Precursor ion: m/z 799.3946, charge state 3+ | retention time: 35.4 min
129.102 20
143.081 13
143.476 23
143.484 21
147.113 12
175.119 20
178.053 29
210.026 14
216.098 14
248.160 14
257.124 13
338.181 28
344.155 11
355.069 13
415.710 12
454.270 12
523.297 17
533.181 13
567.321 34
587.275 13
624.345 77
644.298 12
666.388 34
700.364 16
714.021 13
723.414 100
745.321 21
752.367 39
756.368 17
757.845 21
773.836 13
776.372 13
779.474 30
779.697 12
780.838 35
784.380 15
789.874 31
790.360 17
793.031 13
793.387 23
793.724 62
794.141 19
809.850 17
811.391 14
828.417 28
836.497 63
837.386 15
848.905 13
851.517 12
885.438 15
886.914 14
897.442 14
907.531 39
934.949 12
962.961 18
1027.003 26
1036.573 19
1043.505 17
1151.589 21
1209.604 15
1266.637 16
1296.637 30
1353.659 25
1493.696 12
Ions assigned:
- 175.119: y1 +R
- 338.181: y2 +Y
- 523.297: y3 +K[Carbamidomethyl]
- 624.345: y4 +T
- 723.414: y5 +V
- 836.497: y6 +L
- 907.531: y7 +A
- 454.270: y7²⁺
- 1036.573: y8 +E
- 1151.589: y9 +D
- 1266.637: y10 +D
- 1353.659: y11 +S
- 848.905: y14²⁺ +QSQ
- 962.961: y16²⁺ +DI
- 1027.003: y17²⁺ +K
- 714.021: y18³⁺ +S
- 143.081: b2 +AA
- 257.124: b3 +N
- 344.155: b4 +S
- 587.275: b6 +KD
- 700.364: b7 +I
- 828.417: b8 +Q
- 1043.505: b10 +SQ
- 745.321: b14²⁺
- 780.838: b15²⁺ +A
- 837.386: b16²⁺ +L
- 886.914: b17²⁺ +V
- 776.372: y13-NH3²⁺
- 811.391: b8-NH3
- 897.442: b9-H2O
- 793.387: precursor-H2O³⁺
- 793.724: precursor-NH3³⁺
- 216.098: int. QS
Call: AANSKDIQSQSDDEALVTK[Carbamidomethyl]YR, 90%
Formula: C99H162N30O39
Monoisotopic mass: 2395.1615 Da
Precursor error: +0.2 ppm
Matched intensity: 59%
Protein: Mitotic chromosome and X-chromosome-associated protein mix-1 (mix-1, Q09591)
Position in protein: 356-376
Observed mass: 2395.162 Da
Residues whose order the peaks leave open: S9-Q10

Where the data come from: Species of origin: Caenorhabditis elegans. The proteins were cleaved with trypsin. Data acquired on Orbitrap Ascend.